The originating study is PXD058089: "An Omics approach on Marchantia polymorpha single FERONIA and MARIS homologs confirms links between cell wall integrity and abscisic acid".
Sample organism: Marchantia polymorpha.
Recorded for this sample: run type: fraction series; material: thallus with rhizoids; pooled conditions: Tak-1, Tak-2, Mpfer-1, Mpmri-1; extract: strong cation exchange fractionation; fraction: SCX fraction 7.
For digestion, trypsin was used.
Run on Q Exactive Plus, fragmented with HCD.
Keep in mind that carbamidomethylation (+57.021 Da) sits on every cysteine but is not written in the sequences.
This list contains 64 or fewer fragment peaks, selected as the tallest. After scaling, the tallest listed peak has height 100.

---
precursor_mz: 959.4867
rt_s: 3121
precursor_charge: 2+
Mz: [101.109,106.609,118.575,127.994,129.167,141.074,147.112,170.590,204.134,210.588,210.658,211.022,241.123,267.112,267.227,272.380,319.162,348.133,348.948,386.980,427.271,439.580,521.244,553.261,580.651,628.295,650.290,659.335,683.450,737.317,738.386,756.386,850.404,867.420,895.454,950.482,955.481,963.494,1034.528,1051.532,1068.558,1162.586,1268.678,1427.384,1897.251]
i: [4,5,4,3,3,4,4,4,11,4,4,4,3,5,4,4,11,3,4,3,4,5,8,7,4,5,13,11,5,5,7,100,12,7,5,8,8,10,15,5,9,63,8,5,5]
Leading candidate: GAGPTHESILAQPPGSVDGK
ID confidence: 99%
PTMs: none
Formula: C82H132N24O29
Precursor error: -0.2 ppm
Explained intensity: 77%
Backbone bonds with an ion: 12 of 19
Protein match: ACT domain-containing protein (AXG93_4697s1240, A0A176VPA5)
Location: 845-864
Precursor neutral mass: 1916.959 Da
Order not fixed by the main ion series: G1-A2, G3-H6, P14-V17
Marked peaks: 756.386 y8; 1162.586 b12; 1034.528 b11; 650.290 b7; 850.404 b9; 204.134 y2; 659.335 y7; 319.162 y3; 963.494 b10; 1068.558 y11; 521.244 b6; 1268.678 y13; 950.482 precursor-H2O^2; 955.481 y10; 553.261 PPGSVD internal; 738.386 y8-H2O; 867.420 y9-NH3; 1051.532 y11-NH3; 895.454 y18^2; 737.317 b8; 147.112 y1